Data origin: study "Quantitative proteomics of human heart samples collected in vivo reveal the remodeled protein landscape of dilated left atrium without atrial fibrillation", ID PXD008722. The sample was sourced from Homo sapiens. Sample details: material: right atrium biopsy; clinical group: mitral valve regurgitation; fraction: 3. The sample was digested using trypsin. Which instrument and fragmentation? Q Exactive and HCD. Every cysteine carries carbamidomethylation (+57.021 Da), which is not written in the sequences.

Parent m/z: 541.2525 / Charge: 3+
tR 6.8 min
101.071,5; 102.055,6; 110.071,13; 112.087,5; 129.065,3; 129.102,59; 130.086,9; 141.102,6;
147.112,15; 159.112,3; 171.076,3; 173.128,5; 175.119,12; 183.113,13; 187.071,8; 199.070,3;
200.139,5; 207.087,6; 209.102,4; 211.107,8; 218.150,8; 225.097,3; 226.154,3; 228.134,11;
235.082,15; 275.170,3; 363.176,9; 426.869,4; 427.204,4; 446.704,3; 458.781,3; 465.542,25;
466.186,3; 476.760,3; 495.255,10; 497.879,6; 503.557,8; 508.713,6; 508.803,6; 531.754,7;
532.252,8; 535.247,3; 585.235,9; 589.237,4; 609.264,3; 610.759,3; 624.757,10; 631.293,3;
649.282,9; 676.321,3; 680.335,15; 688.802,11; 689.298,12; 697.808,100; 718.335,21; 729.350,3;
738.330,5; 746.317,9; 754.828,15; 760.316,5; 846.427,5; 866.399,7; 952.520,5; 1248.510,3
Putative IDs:
* INPKDRCESCSGAK - 99%
Modifications: only the fixed ones
Calculated monoisotopic mass: 1620.7348 Da
Error: +0.5 ppm
Intensity explained: 55%
Bond coverage: 8 of 13
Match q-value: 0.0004
Species: Homo sapiens
Order taken from the database: D5-E8, S9-S11
Fragment assignments: 102.055 [E immonium]; 112.087 [R-NH3 immonium]; 129.102 [y1-H2O]; 130.086 [y1-NH3]; 147.112 [y1]; 200.139 [a2]; 211.107 [b2-NH3]; 218.150 [y2]; 228.134 [b2]; 275.170 [y3]; 465.542 [y12^3]; 503.557 [y13^3]; 535.247 [prec-H2O^3]; 585.235 [y10^2]; 609.264 [y6]; 649.282 [y11^2]; 688.802 [y12-H2O^2]; 689.298 [y12-NH3^2]; 697.808 [y12^2]; 746.317 [y13-NH3^2]; 754.828 [y13^2]